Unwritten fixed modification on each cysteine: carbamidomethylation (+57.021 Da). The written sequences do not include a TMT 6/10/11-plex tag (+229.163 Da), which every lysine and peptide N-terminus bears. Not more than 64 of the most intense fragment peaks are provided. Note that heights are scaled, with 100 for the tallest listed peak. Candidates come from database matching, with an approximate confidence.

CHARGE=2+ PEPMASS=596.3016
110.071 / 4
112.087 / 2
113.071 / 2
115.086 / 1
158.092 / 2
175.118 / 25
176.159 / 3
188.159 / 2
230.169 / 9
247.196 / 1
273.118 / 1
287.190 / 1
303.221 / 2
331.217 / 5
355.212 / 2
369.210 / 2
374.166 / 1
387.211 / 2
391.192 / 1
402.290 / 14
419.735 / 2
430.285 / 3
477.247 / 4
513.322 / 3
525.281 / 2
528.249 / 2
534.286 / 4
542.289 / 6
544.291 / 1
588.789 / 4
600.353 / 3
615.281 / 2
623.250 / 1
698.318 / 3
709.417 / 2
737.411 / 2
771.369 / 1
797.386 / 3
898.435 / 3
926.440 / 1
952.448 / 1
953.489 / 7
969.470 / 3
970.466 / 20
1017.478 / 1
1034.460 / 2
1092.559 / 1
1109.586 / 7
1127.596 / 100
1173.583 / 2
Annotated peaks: 110.071 H immonium | 112.087 R-NH3 immonium | 158.092 y1-NH3 | 175.118 y1 | 230.169 whole tag | 273.118 y2-NH3 | 303.221 a1 | 331.217 b1 | 374.166 y3-NH3 | 391.192 y3 | 402.290 a2 | 430.285 b2 | 513.322 b3-CH4SO | 528.249 y4 | 600.353 b4-CH4SO | 615.281 y5 | 698.318 y6-CH4SO | 737.411 b5-CH4SO | 797.386 y7-CH4SO | 953.489 b7-CH4SO | 1017.478 b7
Proposed peptide: TVM(+15.99)SHTDR
Probability: 0.99
PTMs: oxidation on M3
Chemical formula: C45[13C]4H83N14[15N]O17S
Precursor error: -2.5 ppm
Share of listed intensity explained: 35%
Protein's organism: Nematostella vectensis
Measured neutral mass: 1190.589 Da
Order taken from the database: T6-D7

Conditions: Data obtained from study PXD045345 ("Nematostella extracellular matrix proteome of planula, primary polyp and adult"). Organism: Nematostella vectensis. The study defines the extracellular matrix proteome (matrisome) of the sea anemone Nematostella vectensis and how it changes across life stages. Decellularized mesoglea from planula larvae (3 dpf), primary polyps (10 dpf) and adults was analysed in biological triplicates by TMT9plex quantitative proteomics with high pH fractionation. The sample: material: decellularized mesoglea (extracellular matrix). Proteolytic enzyme: trypsin. These spectra were measured on Q Exactive.